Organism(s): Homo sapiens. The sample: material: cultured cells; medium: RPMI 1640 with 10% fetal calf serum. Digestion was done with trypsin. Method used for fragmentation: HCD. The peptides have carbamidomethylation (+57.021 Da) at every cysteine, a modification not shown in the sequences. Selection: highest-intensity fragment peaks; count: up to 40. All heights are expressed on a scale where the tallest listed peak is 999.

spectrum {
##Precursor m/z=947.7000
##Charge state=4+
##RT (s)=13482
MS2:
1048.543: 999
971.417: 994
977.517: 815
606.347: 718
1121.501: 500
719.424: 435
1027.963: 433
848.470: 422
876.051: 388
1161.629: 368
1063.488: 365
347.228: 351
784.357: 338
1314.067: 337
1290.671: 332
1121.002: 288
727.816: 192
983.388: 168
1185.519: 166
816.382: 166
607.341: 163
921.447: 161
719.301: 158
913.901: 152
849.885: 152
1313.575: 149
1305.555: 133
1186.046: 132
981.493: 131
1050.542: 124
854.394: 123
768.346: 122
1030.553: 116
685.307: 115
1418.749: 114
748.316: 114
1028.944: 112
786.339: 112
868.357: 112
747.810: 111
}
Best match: AAHDNMDIDKVDELMQDIADQQELAEEISTAISK isolated at M+1 (prob. 0.85)
Chemical formula: C157H256N42O62S2; Explained intensity: 83%
Interpreted peaks: 347.23 (y3); 606.35 (y6); 719.30 (b13-NH3++); 719.42 (y7); 727.82 (b13++); 784.36 (b14++); 848.47 (y8); 849.89 (b15++); 868.36 (b8); 876.05 (b23+++); 913.90 (b16++); 971.42 (b17++); 977.52 (y9); 983.39 (b9); 1027.96 (b18++); 1030.55 (y10-H2O); 1048.54 (y10); 1063.49 (b19++); 1121.00 (b20++); 1121.50 (b20++ M+1); 1161.63 (y11); 1290.67 (y12); 1313.58 (b23++); 1314.07 (b23++ M+1); 1418.75 (y13)